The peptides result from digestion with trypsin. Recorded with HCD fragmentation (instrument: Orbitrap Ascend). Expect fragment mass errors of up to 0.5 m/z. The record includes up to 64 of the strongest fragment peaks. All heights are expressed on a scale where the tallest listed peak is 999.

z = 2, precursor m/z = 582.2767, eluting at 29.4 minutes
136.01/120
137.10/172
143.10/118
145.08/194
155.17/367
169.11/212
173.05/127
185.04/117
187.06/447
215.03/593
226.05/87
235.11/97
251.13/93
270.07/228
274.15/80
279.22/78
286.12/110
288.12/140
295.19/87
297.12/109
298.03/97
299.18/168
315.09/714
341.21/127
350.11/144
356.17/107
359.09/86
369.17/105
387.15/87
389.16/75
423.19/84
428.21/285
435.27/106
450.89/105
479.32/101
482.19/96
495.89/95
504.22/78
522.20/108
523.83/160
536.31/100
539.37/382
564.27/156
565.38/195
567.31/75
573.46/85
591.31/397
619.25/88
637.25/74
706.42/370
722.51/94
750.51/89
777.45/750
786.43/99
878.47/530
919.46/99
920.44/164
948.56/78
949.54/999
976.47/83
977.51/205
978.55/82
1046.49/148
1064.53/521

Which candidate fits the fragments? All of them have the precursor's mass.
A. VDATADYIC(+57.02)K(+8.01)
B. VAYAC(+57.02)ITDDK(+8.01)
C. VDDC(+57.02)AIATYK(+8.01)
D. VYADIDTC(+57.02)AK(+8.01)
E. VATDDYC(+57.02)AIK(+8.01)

Choice A, VDATADYIC(+57.02)K(+8.01).

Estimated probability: 0.99
Assigned peaks:
155.17 y1
315.09 y2
428.21 y3
591.31 y4
706.42 y5
777.45 y6
389.16 y6(2+)
878.47 y7
949.54 y8
1064.53 y9
215.03 b2
286.12 b3
387.15 b4
137.10 y1-H2O
297.12 y2-H2O
1046.49 y9-H2O
369.17 b4-H2O
187.06 a2
573.46 precursor-H2O(2+)
136.01 immonium Y